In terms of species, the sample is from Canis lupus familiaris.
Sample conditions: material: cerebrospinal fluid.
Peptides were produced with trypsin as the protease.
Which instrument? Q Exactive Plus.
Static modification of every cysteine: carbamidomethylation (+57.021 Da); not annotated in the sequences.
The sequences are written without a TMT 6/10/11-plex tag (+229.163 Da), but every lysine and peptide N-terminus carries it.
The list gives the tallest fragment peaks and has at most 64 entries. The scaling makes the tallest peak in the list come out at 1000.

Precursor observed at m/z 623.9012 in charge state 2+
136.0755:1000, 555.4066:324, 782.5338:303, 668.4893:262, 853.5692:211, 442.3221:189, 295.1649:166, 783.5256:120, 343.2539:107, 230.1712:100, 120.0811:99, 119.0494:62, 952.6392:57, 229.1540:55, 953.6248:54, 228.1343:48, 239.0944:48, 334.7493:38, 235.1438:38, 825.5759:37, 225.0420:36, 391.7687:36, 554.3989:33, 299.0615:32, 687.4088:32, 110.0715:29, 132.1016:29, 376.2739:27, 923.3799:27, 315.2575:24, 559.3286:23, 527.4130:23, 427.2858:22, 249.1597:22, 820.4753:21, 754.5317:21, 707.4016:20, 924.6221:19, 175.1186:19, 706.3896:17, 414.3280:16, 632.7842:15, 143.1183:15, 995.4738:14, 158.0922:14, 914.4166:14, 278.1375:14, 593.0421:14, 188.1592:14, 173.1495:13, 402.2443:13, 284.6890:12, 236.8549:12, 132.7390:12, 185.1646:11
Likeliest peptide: LVLLNAVYL, 99%
Formula: C58[13C]4H104N11[15N]O14 | Monoisotopic mass: 1245.7900 Da | Mass error: -1.7 ppm | Bond coverage: 8 of 8 | Protein match: Serpin family G member 1 (SERPING1, A0A8P0NZC4) | Organism: Canis lupus | Measured neutral mass: 1245.788 Da | Residues whose order the peaks leave open: none
Annotation: 136.0755 imm. Y | 555.4066 b3 | 782.5338 b5 | 668.4893 b4 | 853.5692 b6 | 442.3221 b2 | 295.1649 y2 | 343.2539 b1 | 230.1712 tag ion | 952.6392 b7 | 228.1343 int. LN | 825.5759 a6 | 132.1016 y1 | 315.2575 a1 | 527.4130 a3 | 414.3280 a2